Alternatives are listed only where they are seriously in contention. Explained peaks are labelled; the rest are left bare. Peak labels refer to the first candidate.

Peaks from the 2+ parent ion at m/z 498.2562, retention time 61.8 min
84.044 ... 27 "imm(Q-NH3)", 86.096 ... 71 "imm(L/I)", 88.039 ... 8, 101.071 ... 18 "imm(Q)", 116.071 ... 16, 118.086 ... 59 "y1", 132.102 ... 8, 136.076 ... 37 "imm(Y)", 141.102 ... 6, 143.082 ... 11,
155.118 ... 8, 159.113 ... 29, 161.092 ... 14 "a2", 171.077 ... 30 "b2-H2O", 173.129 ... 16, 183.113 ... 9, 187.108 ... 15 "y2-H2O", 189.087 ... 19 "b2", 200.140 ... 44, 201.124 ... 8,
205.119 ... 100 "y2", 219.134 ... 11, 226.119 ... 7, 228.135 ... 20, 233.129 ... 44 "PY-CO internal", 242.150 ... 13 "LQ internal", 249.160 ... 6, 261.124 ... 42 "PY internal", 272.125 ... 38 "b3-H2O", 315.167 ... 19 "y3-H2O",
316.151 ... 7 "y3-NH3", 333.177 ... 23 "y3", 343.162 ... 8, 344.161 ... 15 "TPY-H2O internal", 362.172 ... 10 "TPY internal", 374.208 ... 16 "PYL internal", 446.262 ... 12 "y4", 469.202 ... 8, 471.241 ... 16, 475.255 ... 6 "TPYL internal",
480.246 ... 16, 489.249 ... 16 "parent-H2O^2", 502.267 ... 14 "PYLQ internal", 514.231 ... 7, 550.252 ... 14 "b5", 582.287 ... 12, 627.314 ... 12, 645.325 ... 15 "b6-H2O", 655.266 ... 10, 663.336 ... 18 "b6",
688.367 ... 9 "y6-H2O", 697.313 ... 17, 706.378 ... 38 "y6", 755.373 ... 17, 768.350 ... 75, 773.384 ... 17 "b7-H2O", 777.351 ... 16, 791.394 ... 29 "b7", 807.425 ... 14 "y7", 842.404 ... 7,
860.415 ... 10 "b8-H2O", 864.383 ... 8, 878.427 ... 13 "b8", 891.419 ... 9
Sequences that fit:
1) STTPYLQSV (prob. 99%)
Mods: none
Molecular formula: C44H70N10O16
Monoisotopic mass: 994.4971 Da
Error: +0.7 ppm
Share of listed intensity explained: 65%
Bond coverage: 6 of 8
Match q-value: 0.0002
Source protein: Cytoskeleton-associated protein 2 (CKAP2, Q8WWK9)
Measured neutral mass: 994.498 Da
Order taken from the database: S1-T2, P4-Y5

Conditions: The sample derives from Homo sapiens. Conditions of this sample: run type: fraction series; strain: SK-N-MC expressing HLA-A*02:01; material: cells; health: Ewing sarcoma; treatment: interferon gamma; dose: 100 IU/mL; time: 24 h; extract: HLA class I peptides (bb7.2 immunoprecipitation); fraction: 6. Data were acquired on peptides that had not been treated with a protease. Setup: Orbitrap Fusion, HCD.